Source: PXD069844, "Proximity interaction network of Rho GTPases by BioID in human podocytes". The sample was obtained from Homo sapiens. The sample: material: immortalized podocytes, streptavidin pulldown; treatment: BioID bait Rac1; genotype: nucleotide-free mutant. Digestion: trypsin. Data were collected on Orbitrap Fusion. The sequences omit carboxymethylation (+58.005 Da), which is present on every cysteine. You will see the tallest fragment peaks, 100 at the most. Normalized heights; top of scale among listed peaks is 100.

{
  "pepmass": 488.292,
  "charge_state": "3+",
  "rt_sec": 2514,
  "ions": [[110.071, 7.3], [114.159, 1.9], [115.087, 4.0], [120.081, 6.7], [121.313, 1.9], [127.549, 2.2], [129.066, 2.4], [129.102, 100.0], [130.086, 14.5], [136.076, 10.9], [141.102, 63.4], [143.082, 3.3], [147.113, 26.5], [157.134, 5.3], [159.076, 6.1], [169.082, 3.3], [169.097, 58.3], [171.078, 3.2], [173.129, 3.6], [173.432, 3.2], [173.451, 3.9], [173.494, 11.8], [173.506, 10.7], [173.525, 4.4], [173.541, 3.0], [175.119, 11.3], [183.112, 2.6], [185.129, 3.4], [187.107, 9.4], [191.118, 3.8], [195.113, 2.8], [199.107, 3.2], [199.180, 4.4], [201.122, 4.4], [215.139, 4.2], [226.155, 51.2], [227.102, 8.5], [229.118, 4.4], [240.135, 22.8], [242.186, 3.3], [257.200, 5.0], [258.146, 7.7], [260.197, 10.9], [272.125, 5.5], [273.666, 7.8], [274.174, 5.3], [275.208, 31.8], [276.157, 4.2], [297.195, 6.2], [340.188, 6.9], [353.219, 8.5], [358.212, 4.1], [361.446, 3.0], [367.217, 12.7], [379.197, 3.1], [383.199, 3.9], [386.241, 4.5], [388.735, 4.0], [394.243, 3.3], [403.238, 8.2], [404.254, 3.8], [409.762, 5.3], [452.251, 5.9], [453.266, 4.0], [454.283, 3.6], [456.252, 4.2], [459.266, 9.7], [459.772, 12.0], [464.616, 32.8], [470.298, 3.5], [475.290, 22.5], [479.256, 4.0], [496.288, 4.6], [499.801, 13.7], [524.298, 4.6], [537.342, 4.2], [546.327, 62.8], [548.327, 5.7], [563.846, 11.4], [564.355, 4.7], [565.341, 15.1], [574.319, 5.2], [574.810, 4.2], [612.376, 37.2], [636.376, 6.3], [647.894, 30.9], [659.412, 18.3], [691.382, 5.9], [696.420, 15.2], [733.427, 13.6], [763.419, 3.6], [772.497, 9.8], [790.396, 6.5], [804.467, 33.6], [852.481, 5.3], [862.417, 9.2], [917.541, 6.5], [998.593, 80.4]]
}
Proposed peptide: APAPKPELIAAEKK, 99%
Mods: none | Backbone bonds with an ion: 12 of 13 | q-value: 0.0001 | Protein: CD2-associated protein (CD2AP, Q9Y5K6) | Residues: 347-360 | Protein's organism: Homo sapiens | Neutral mass: 1461.854 Da | Stretches of unproven order: P6-E7
Fragment ions: y1-H2O (129.102), y9 (998.593), a2 (141.102), y5 (546.327), b2 (169.097), internal-PK (226.155), y11++ (612.376), b8 (804.467), y13+++ (464.616), y2 (275.208), y12++ (647.894), y1 (147.113), b3 (240.135), y4 (475.290), y6 (659.412), y13++ (696.420), internal-PKPEL (565.341), y1-NH3 (130.086), y9++ (499.801), y10++ (563.846), y7 (772.497), internal-PE (227.102), y5++ (273.666), internal-EK (258.146), internal-PEL (340.188), b9 (917.541), internal-APK (297.195), internal-PKPE (452.251), b7 (691.382), internal-AAE (272.125), internal-IA-CO (157.134), y2-H2O (257.200), y3-H2O (386.241), internal-AA-CO (115.087), y3 (404.254), internal-IA (185.129), internal-AA (143.082), internal-PE-CO (199.107)